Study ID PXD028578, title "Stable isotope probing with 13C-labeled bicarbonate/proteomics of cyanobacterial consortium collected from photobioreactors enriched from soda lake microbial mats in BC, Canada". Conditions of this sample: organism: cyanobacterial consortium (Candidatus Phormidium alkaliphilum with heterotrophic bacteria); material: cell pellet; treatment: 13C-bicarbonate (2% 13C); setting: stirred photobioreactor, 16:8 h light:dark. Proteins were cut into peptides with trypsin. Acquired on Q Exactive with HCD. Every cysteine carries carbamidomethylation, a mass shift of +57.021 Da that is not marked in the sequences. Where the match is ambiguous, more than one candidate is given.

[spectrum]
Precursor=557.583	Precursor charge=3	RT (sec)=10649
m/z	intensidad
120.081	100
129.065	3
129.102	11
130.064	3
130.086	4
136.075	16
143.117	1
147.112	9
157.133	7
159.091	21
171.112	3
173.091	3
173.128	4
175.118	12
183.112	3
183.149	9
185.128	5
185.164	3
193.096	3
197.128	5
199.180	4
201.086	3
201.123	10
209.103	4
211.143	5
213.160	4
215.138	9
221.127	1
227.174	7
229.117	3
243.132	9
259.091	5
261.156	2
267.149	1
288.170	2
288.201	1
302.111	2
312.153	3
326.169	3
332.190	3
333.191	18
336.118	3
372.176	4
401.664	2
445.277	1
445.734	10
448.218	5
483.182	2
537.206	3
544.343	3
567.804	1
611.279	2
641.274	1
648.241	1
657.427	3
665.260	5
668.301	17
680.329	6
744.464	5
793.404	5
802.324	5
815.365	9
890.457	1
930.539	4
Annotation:
  147.112 y1 +K
  333.191 y2 +W
  448.218 y3 +D
  611.279 y4 +Y
  668.301 y5 +G
  815.365 y6 +F
  243.132 b2 +LE
  372.176 b3 +E
  129.102 y1-H2O
  130.086 y1-NH3
  641.274 y10-H2O²⁺
  215.138 a2
  259.091 int(EE)
  302.111 int(DW)
  336.118 int(GYD)
  483.182 int(FGYD)
  120.081 imm F
  136.075 imm Y
  159.091 imm W
Sequence: LEEYSSFFGYDWK
Est. probability: 99%
Modifications: none
Elemental formula: C81H103N15O24
Theoretical neutral mass: 1669.7300 Da
Explained intensity: 58%
Cleavages seen: 8 of 12
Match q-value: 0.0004
Residues the ladder does not order: L1-E2, Y4-F7